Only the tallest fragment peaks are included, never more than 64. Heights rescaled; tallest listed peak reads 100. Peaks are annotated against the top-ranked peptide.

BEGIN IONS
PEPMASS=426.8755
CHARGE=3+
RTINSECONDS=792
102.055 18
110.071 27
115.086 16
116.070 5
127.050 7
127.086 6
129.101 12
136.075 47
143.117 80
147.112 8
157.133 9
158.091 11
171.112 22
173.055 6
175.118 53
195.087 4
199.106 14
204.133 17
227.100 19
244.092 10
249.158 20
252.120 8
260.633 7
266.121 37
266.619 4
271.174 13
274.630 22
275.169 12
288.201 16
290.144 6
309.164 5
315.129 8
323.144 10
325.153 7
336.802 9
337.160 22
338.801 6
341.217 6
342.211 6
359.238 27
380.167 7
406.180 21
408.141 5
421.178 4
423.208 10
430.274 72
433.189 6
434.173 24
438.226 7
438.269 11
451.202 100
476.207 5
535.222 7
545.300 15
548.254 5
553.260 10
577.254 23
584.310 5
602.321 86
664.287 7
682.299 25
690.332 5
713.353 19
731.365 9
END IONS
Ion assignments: 175.118 y1+, 288.201 y2+, 359.238 y3+, 430.274 y4+, 545.300 y5+, 602.321 y6+, 731.365 y7+, 266.121 b3+, 337.160 b4+, 451.202 b5+, 548.254 b6+, 274.630 b6++, 158.091 y1-NH3+, 271.174 y2-NH3+, 342.211 y3-NH3+, 584.310 y6-H2O+, 713.353 y7-H2O+, 433.189 b5-H2O+, 434.173 b5-NH3+, 309.164 a4+, 423.208 a5+, 173.055 int GD, 195.087 int GH, 199.106 int PE-CO, 227.100 int PE, 244.092 int GDA, 315.129 int GDAA, 323.144 int HAN, 380.167 int GHAN, 102.055 imm. E, 110.071 imm. H
Best match: AGHANPEGDAALR
Chance of being right: 0.99
Mods: none | Mass error: -5.1 ppm | Matched intensity: 61% | Protein match: Uncharacterized protein (NITMOv2_1178, A0A0K2G9S1) | Protein positions: 22-34 | Measured neutral mass: 1277.605 Da

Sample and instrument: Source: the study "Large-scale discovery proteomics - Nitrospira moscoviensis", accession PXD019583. organism=Nitrospira moscoviensis. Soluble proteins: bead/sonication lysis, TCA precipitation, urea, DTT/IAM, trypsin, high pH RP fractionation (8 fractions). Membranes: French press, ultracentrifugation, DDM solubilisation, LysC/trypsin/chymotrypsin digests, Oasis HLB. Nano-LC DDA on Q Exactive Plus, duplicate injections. Sample conditions: run type: fraction series; strain: M-1; genome: NZ_CP011801.1; material: cells; medium: NOB mineral salts medium with nitrite; setting: membrane bioreactor, steady state; extract: soluble protein fraction, high pH reversed-phase fractionated; fraction: high pH fraction 1. Cleavage enzyme: trypsin.